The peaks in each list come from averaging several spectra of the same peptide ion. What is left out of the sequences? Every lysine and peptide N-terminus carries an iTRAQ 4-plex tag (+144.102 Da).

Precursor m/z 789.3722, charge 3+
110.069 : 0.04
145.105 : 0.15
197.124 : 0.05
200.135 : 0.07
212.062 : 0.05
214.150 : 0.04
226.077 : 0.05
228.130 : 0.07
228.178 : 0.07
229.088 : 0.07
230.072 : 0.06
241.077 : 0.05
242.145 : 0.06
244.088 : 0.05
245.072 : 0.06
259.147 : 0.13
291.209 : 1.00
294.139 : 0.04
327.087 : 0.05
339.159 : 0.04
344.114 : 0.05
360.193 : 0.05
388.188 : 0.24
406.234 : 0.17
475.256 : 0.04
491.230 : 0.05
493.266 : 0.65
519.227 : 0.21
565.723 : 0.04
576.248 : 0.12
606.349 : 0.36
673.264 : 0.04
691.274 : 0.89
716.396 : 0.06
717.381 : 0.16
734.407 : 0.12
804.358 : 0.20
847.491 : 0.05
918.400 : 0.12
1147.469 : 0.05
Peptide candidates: {"NEMGDINNDEENLQISDK": "99%"}
Mods: only the fixed ones | Explained intensity: 93% | Order not fixed by the main ion series: N8-D9, E10-N12
Fragment ions:
145.105,intact tag
200.135,IN-CO internal
214.150,LQ-CO internal
226.077,EN-H2O internal
228.130,IN internal
229.088,NN internal
230.072,ND internal
242.145,LQ internal
244.088,EN internal
245.072,DE internal
259.147,b1
291.209,y1
344.114,NND internal
360.193,a2
388.188,b2
406.234,y2
475.256,y3-H2O
491.230,a3
493.266,y3
519.227,b3
576.248,b4
606.349,y4
673.264,b5-H2O
691.274,b5
716.396,y5-H2O
717.381,y5-NH3
734.407,y5
804.358,b6
847.491,y6
918.400,b7
1147.469,b9

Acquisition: The specimen is from Plasmodium falciparum. Fragmentation | HCD.